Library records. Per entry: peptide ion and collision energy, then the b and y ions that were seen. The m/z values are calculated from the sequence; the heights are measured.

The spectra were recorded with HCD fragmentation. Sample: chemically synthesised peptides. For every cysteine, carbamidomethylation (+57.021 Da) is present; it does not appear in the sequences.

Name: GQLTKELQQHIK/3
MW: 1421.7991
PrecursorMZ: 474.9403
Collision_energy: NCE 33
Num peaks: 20
147.113 38 y(1)
186.087 100 b(2)
260.197 27 y(2)
299.171 8 b(3)
329.182 2 b(6)²⁺
383.732 4 y(6)²⁺
397.256 22 y(3)
400.219 3 b(4)
448.253 5 y(7)²⁺
512.301 54 y(8)²⁺
525.314 22 y(4)
562.825 85 y(9)²⁺
582.312 3 b(10)²⁺
619.367 86 y(10)²⁺
653.373 27 y(5)
657.357 9 b(6)
766.457 29 y(6)
895.500 49 y(7)
1023.595 15 y(8)
1124.642 3 y(9)

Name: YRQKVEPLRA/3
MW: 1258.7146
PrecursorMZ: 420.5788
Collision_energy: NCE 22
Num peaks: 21
228.650 15 y(4)²⁺
246.156 4 y(2)
288.666 7 b(4)²⁺
293.171 1 y(5)²⁺
320.172 3 b(2)
338.200 43 b(5)²⁺
342.706 5 y(6)²⁺
359.240 3 y(3)
402.722 60 b(6)²⁺
406.753 1 y(7)²⁺
448.230 4 b(3)
451.248 2 b(7)²⁺
456.293 100 y(4)
470.782 1 y(8)²⁺
507.790 2 b(8)²⁺
548.833 1 y(9)²⁺
576.325 25 b(4)
585.336 42 y(5)
675.394 6 b(5)
684.404 8 y(6)
804.436 5 b(6)

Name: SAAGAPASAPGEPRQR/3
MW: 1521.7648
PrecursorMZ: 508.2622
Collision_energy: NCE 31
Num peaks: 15
159.076 15 b(2)
175.119 4 y(1)
230.114 5 b(3)
278.669 3 y(4)²⁺
287.135 5 b(4)
358.172 6 b(5)
420.228 5 y(7)²⁺
499.262 11 y(9)²⁺
534.781 6 y(10)²⁺
556.331 5 y(4)
583.307 100 y(11)²⁺
618.826 7 y(12)²⁺
647.337 22 y(13)²⁺
682.855 26 y(14)²⁺
684.331 10 b(9)

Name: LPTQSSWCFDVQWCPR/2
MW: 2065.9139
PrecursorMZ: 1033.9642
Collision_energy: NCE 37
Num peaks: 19
175.119 13 y(1)
211.144 20 b(2)
272.172 34 y(2)
312.192 12 b(3)
432.202 30 y(3)
440.250 6 b(4)
527.282 4 b(5)
618.282 34 y(4)
746.340 33 y(5)
845.409 100 y(6)
960.424 30 b(8)
960.436 30 y(7)
1107.493 46 b(9)
1107.504 46 y(8)
1267.535 68 y(9)
1453.614 43 y(10)
1540.646 40 y(11)
1627.678 42 y(12)
1856.784 6 y(14)

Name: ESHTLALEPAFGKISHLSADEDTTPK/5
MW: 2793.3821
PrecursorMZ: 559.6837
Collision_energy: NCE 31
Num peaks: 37
147.113 22 y(1)
217.082 4 b(2)
244.166 68 y(2)
320.158 3 b(6)²⁺
345.213 9 y(3)
354.141 6 b(3)
446.261 21 y(4)
455.188 10 b(4)
482.217 3 y(9)²⁺
525.267 2 b(10)²⁺
538.759 4 y(10)²⁺
561.288 16 y(5)
568.273 15 b(5)
582.628 9 y(16)³⁺
606.307 8 y(17)³⁺
607.288 7 y(11)²⁺
627.312 8 b(12)²⁺
638.658 100 y(18)³⁺
639.310 85 b(6)
650.804 6 y(12)²⁺
681.672 4 y(19)³⁺
690.330 10 y(6)
702.360 5 b(20)³⁺
707.346 10 y(13)²⁺
719.367 7 y(20)³⁺
752.394 18 b(7)
771.394 7 y(14)²⁺
799.905 18 y(15)²⁺
805.357 9 y(7)
873.439 29 y(16)²⁺
876.395 16 y(8)
881.436 5 b(8)
908.957 17 y(17)²⁺
957.484 15 y(18)²⁺
963.427 38 y(9)
1076.511 9 y(10)
1300.602 4 y(12)

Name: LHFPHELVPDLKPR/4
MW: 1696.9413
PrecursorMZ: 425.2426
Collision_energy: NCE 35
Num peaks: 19
175.119 36 y(1)
251.150 33 b(2)
257.179 32 y(4)²⁺
272.172 100 y(2)
316.669 12 b(5)²⁺
363.219 35 y(6)²⁺
381.190 59 b(6)²⁺
398.219 9 b(3)
400.267 22 y(3)
401.900 5 y(10)³⁺
434.251 7 y(11)³⁺
437.732 25 b(7)²⁺
487.266 6 b(8)²⁺
513.351 19 y(4)
602.346 13 y(10)²⁺
628.378 13 y(5)
725.430 35 y(6)
761.373 7 b(6)
874.457 6 b(7)

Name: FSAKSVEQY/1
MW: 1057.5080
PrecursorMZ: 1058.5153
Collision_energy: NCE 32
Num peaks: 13
182.081 5 y(1)
235.108 19 b(2)
306.145 10 b(3)
310.140 8 y(2)
434.240 47 b(4)
439.182 7 y(3)
521.272 100 b(5)
620.340 58 b(6)
749.383 52 b(7)
753.378 35 y(6)
824.415 17 y(7)
877.441 24 b(8)
911.447 7 y(8)

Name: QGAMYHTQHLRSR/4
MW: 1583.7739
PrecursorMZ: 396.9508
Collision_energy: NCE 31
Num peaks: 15
175.119 30 y(1)
262.151 4 y(2)
266.172 2 y(4)²⁺
334.701 7 y(5)²⁺
345.525 39 y(8)³⁺
398.730 13 y(6)²⁺
399.879 22 y(9)³⁺
443.560 22 y(10)³⁺
449.254 100 y(7)²⁺
467.239 9 y(11)³⁺
486.246 10 y(12)³⁺
517.784 69 y(8)²⁺
599.315 50 y(9)²⁺
664.836 14 y(10)²⁺
668.395 1 y(5)

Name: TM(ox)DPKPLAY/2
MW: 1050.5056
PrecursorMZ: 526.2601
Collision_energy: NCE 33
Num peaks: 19
182.081 100 y(1)
249.090 38 b(2)
253.118 39 y(2)
343.663 4 b(6)²⁺
364.117 39 b(3)
366.202 2 y(3)
400.205 5 b(7)²⁺
435.723 10 b(8)²⁺
461.170 2 b(4)
463.255 70 y(4)
475.736 3 y(8)²⁺
589.265 5 b(5)
591.350 12 y(5)
686.318 2 b(6)
688.403 98 y(6)
799.402 19 b(7)
803.430 22 y(7)
870.439 21 b(8)
950.465 3 y(8)

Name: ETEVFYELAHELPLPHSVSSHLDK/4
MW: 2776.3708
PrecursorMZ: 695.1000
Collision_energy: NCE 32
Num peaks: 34
147.113 28 y(1)
231.098 22 b(2)
262.140 33 y(2)
360.140 13 b(3)
375.224 14 y(3)
505.257 10 y(9)²⁺
512.283 6 y(4)
553.783 83 y(10)²⁺
565.965 18 y(15)³⁺
589.644 8 y(16)³⁺
610.325 6 y(11)²⁺
627.339 18 y(17)³⁺
658.852 27 y(12)²⁺
670.353 32 y(18)³⁺
686.347 38 y(6)
715.394 21 y(13)²⁺
724.708 71 y(19)³⁺
773.730 100 y(20)³⁺
779.915 13 y(14)²⁺
785.415 20 y(7)
806.753 20 y(21)³⁺
836.417 7 b(14)²⁺
848.444 47 y(15)²⁺
849.767 8 y(22)³⁺
872.447 60 y(8)
883.963 33 y(16)²⁺
940.505 18 y(17)²⁺
1005.026 19 y(18)²⁺
1009.506 18 y(9)
1086.558 11 y(19)²⁺
1106.559 34 y(10)
1160.092 6 y(20)²⁺
1316.696 19 y(12)
1429.780 8 y(13)

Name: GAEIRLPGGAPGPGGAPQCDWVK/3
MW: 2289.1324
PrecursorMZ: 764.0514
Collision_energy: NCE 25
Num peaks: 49
129.066 1 b(2)
147.113 3 y(1)
246.181 1 y(2)
258.108 1 b(3)
371.193 1 b(4)
426.240 1 b(9)²⁺
432.261 2 y(3)
461.759 5 b(10)²⁺
466.718 14 y(7)²⁺
502.237 1 y(8)²⁺
510.285 5 b(11)²⁺
527.294 1 b(5)
530.748 1 y(9)²⁺
538.796 8 b(12)²⁺
547.287 1 y(4)
587.322 1 b(13)²⁺
607.785 27 y(11)²⁺
615.833 4 b(14)²⁺
636.296 2 y(12)²⁺
640.378 5 b(6)
644.344 6 b(15)²⁺
679.862 18 b(16)²⁺
684.822 100 y(13)²⁺
707.318 2 y(5)
720.340 3 y(14)²⁺
792.418 1 b(18)²⁺
794.452 2 b(8)
825.888 4 y(17)²⁺
835.377 1 y(6)
851.473 3 b(9)
872.433 1 b(19)²⁺
882.430 1 y(18)²⁺
922.510 71 b(10)
932.429 31 y(7)
960.481 1 y(19)²⁺
1003.467 2 y(8)
1017.023 1 y(20)²⁺
1022.987 1 b(21)²⁺
1060.488 4 y(9)
1072.521 2 b(22)²⁺
1076.585 15 b(12)
1081.544 1 y(21)²⁺
1117.510 3 y(10)
1214.562 8 y(11)
1230.659 1 b(14)
1271.584 6 y(12)
1287.680 1 b(15)
1358.718 5 b(16)
1368.636 3 y(13)

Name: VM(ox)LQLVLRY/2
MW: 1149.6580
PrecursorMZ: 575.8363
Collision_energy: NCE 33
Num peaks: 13
182.081 13 y(1)
247.111 36 b(2)
338.182 8 y(2)
360.195 8 b(3)
451.266 11 y(3)
488.254 2 b(4)
526.302 4 y(8)²⁺
550.335 20 y(4)
601.338 2 b(5)
663.419 32 y(5)
791.477 46 y(6)
904.561 100 y(7)
1051.597 6 y(8)

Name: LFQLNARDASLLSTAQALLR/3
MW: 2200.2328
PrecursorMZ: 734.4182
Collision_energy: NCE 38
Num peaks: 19
175.119 43 y(1)
261.160 28 b(2)
288.203 12 y(2)
389.218 19 b(3)
401.287 7 y(3)
472.324 20 y(4)
600.383 38 y(5)
671.420 41 y(6)
772.468 42 y(7)
850.476 18 y(16)²⁺
859.500 100 y(8)
907.018 27 y(17)²⁺
958.510 5 b(8)
971.047 40 y(18)²⁺
972.584 40 y(9)
1044.582 12 y(19)²⁺
1116.580 34 b(10)
1229.664 25 b(11)
1342.748 8 b(12)